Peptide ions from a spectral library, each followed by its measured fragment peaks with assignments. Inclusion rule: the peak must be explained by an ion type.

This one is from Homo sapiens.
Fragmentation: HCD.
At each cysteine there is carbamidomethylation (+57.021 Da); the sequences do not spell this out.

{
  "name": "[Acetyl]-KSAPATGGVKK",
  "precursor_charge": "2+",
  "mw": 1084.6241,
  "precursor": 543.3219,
  "peaks": {"101.108": [3, "imm. K"], "129.102": [57, "y1-H2O"], "130.086": [3, "y1-NH3"], "143.118": [18, "a1"], "147.113": [21, "y1"], "230.150": [20, "a2"], "240.135": [16, "b2-H2O"], "258.144": [28, "b2"], "275.208": [14, "y2"], "311.172": [28, "b3-H2O"], "329.181": [32, "b3"], "379.234": [3, "y8++"], "483.257": [6, "internal-PATGGV"], "488.317": [5, "y5"], "497.276": [3, "b5"], "534.317": [12, "p-H2O++"], "534.811": [5, "p-NH3++"], "589.368": [12, "y6"], "660.402": [10, "y7"], "757.457": [100, "y8"], "810.493": [5, "y9-H2O"], "828.495": [51, "y9"], "915.531": [42, "y10"]}
}
Estimated confidence: 0.98

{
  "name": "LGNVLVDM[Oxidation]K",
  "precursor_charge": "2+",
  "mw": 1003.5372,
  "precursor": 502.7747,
  "peaks": {"129.102": [10, "y1-H2O"], "143.117": [9, "a2"], "147.112": [7, "y1"], "171.112": [26, "b2"], "172.071": [9, "internal-GN"], "185.164": [5, "internal-VL-CO"], "186.123": [28, "internal-NV-CO"], "213.160": [5, "internal-VL"], "214.118": [10, "internal-NV"], "230.149": [17, "y2-CH4SO"], "263.068": [5, "internal-DM[Oxidation]"], "271.139": [14, "internal-GNV"], "276.137": [5, "y2-H2O"], "285.154": [72, "b3"], "294.147": [60, "y2"], "327.202": [6, "internal-NVL"], "328.184": [6, "internal-LVD"], "345.175": [18, "y3-CH4SO"], "356.228": [37, "a4"], "362.137": [6, "internal-VDM[Oxidation]"], "367.197": [10, "b4-NH3"], "384.223": [20, "b4"], "391.164": [6, "y3-H2O"], "409.173": [45, "y3"], "444.243": [22, "y4-CH4SO"], "469.312": [4, "a5"], "475.223": [3, "internal-LVDM[Oxidation]"], "480.281": [6, "b5-NH3"], "490.233": [4, "y4-H2O"], "497.307": [4, "b5"], "508.242": [61, "y4"], "557.327": [53, "y5-CH4SO"], "621.326": [100, "y5"], "656.394": [16, "y6-CH4SO"], "720.392": [20, "y6"], "770.438": [14, "y7-CH4SO"], "827.457": [27, "y8-CH4SO"], "834.437": [16, "y7"], "874.429": [10, "y8-NH3"], "891.457": [41, "y8"]}
}
Estimated confidence: 0.99

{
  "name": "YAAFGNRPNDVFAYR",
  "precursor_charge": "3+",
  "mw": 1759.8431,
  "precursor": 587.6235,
  "peaks": {"120.081": [9, "imm. F"], "136.076": [77, "imm. Y"], "175.120": [6, "y1"], "191.119": [9, "internal-AF-CO"], "207.114": [100, "a2"], "219.114": [3, "internal-AF"], "235.109": [77, "b2"], "276.135": [1, "internal-AFG"], "290.151": [1, "internal-AAF"], "306.146": [28, "b3"], "321.157": [3, "y2-NH3"], "328.176": [1, "internal-GNR"], "338.185": [2, "y2"], "382.178": [1, "b7-NH3++"], "392.196": [1, "y3-NH3"], "409.223": [4, "y3"], "425.220": [5, "a4"], "453.214": [1, "b4"], "475.244": [1, "internal-FGNR"], "556.291": [14, "y4"], "569.298": [1, "y9++"], "581.951": [1, "p-NH3+++"], "582.285": [2, "p-NH3+++ isotope"], "626.320": [3, "y10++"], "626.818": [3, "y10++ isotope"], "646.318": [1, "y11-NH3++"], "654.828": [44, "y11++"], "728.363": [39, "y12++"], "728.864": [45, "y12++ isotope"], "755.369": [3, "y13-NH3++"], "763.882": [88, "y13++"], "764.383": [96, "y13++ isotope"], "799.401": [21, "y14++"], "799.901": [23, "y14++ isotope"], "981.483": [6, "y8"]}
}
Estimated confidence: 0.99

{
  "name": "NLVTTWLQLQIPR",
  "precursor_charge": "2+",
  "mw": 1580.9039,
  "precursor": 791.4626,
  "peaks": {"101.072": [7, "imm. Q"], "159.092": [17, "imm. W"], "173.129": [9, "internal-VT-CO"], "175.120": [23, "y1"], "183.113": [17, "internal-VT-H2O"], "185.165": [7, "internal-LV-CO"], "200.140": [100, "a2"], "201.124": [17, "internal-VT"], "211.109": [5, "b2-NH3"], "213.160": [6, "internal-LV"], "228.135": [62, "b2"], "242.151": [11, "internal-LQ"], "255.146": [13, "y2-NH3"], "272.172": [48, "y2"], "288.136": [5, "internal-TW"], "309.192": [7, "b3-H2O"], "310.176": [8, "b3-NH3"], "327.203": [41, "b3"], "370.209": [6, "internal-QLQ"], "385.257": [17, "y3"], "410.241": [5, "b4-H2O"], "483.295": [5, "internal-LQLQ"], "513.317": [14, "y4"], "626.401": [21, "y5"], "737.438": [5, "y6-NH3"], "754.459": [34, "y6"], "867.545": [44, "y7"], "1053.624": [34, "y8"], "1154.674": [24, "y9"], "1255.721": [53, "y10"], "1354.789": [13, "y11"]}
}
Estimated confidence: 0.99